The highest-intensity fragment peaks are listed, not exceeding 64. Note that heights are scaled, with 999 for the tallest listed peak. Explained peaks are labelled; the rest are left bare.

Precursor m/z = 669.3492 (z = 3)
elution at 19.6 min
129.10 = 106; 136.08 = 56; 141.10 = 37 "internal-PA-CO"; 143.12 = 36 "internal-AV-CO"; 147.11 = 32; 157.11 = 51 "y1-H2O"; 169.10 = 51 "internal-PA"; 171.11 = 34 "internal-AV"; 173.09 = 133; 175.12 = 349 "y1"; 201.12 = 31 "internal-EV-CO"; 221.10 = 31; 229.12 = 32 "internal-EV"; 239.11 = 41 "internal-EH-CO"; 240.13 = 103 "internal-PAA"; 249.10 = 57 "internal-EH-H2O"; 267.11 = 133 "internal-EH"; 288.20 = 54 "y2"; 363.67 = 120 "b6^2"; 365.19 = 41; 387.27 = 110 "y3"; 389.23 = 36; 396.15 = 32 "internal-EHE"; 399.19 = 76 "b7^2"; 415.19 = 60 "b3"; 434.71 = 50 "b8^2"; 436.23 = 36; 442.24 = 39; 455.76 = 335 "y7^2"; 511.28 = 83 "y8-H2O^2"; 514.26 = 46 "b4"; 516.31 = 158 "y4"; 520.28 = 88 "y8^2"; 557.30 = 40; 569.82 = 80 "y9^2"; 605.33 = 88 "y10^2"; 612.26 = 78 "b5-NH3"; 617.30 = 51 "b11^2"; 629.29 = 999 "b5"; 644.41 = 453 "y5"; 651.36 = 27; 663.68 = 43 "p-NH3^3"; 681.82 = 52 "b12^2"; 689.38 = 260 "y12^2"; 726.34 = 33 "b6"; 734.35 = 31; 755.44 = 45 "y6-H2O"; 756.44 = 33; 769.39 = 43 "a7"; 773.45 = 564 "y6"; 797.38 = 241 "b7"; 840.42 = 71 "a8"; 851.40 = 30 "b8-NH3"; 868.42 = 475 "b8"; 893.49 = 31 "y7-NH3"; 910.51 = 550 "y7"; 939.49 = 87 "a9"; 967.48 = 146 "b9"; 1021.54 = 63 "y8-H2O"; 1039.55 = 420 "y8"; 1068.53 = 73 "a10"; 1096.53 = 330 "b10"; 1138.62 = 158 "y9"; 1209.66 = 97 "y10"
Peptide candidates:
1. REEVDPAAVEHEKEVLR [confident, 99%]
PTMs: none
Precursor mass error: +1.4 ppm
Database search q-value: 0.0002
Neutral mass: 2005.026 Da
Order not fixed by the main ion series: R1-E3

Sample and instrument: For digestion, trypsin was used. Fragment spectra were generated by HCD and measured on Q Exactive HF.